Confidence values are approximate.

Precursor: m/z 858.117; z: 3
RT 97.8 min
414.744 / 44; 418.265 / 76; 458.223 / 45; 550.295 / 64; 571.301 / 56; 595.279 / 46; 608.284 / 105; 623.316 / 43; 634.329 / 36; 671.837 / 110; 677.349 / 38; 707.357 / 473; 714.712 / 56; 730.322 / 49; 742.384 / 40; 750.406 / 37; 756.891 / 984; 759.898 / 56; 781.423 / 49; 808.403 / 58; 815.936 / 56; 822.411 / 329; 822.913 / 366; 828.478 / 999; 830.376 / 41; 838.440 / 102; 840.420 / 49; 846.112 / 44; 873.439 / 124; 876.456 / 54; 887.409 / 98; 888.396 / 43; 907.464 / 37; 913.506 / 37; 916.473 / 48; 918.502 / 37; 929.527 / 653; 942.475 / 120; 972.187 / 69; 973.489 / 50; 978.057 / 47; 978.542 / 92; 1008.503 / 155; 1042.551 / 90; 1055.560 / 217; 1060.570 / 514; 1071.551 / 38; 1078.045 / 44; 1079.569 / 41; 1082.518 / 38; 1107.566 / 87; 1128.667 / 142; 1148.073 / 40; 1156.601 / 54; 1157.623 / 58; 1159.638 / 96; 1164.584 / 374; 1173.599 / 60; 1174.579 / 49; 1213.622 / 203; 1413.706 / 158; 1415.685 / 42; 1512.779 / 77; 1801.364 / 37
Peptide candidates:
1. LISDDGEVLLTEGAVMTPEIASAIK 90%
Modified residues: none; Explained intensity: 42%; Order not shown by the fragments: L1-E7, V8-L9, E12-A14, P18-A21, S22-K25
Peaks accounted for:
828.478 → y8
929.527 → y9
1060.570 → y10
1164.584 → y23-H2O(2+)
1055.560 → b10
1413.706 → b14
942.475 → b9
1159.638 → y11
1042.551 → y10-H2O
1512.779 → b15
418.265 → y4
815.936 → y16(2+)
1156.601 → b11
730.322 → b7
414.744 → y8(2+)
913.506 → y18-NH3(2+)

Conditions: Digestion enzyme: trypsin. Fragment spectra were generated by CID and measured on LTQ Orbitrap Velos.